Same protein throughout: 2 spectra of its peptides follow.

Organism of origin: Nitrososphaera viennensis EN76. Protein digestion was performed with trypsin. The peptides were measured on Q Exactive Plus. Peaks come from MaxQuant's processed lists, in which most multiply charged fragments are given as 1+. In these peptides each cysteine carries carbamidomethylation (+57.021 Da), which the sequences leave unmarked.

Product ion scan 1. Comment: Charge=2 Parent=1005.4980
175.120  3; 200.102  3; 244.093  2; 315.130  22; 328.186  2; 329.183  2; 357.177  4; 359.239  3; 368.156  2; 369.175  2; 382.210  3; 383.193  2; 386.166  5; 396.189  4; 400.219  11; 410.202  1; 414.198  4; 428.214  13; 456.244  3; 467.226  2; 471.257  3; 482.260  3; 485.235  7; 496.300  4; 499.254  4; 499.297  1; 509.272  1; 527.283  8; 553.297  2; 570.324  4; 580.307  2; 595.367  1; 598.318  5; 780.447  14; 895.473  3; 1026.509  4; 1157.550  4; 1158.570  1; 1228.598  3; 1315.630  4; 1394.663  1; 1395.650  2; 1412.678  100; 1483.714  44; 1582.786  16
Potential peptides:
* AGADIVAPSAMMDGQVHAIR	almost certain
Interpreted peaks: y1 175.120 | b3 200.102 | internal GAD 244.093 | b4 315.130 | internal DIV 328.186 | internal GADI 357.177 | y3 359.239 | a5 400.219 | b5-H2O 410.202 | b5 428.214 | y4 496.300 | b6-H2O 509.272 | b6 527.283 | a7 570.324 | b7-H2O 580.307 | y5 595.367 | b7 598.318 | y7 780.447 | y8 895.473 | y9 1026.509 | y10 1157.550 | y11 1228.598 | y12 1315.630 | y13-H2O 1394.663 | y13-NH3 1395.650 | y13 1412.678 | y14 1483.714 | y15 1582.786

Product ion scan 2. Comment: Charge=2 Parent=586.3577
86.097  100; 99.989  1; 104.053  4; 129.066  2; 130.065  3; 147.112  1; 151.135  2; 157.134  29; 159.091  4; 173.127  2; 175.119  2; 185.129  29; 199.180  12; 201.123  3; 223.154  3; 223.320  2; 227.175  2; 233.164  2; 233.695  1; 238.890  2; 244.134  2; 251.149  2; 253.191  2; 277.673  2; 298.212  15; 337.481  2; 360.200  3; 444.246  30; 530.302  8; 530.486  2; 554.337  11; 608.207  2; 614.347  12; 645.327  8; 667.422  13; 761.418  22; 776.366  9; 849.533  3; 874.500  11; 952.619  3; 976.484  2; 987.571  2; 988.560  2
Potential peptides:
* AIILFGLPAEK	almost certain
Interpreted peaks: imm. L/I 86.097 | y1 147.112 | a2 157.134 | b2 185.129 | internal II-CO 199.180 | internal II 227.175 | b3 298.212 | y4 444.246 | y6 614.347 | y7 761.418 | y8 874.500 | y9 987.571

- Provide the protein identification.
  Delta-aminolevulinic acid dehydratase (hemB21, A0A060HM47).

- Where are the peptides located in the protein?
  AIILFGLPAEK (85-95), AGADIVAPSAMMDGQVHAIR (168-187).

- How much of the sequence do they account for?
  The protein has 335 residues and they cover 31 of them (9%).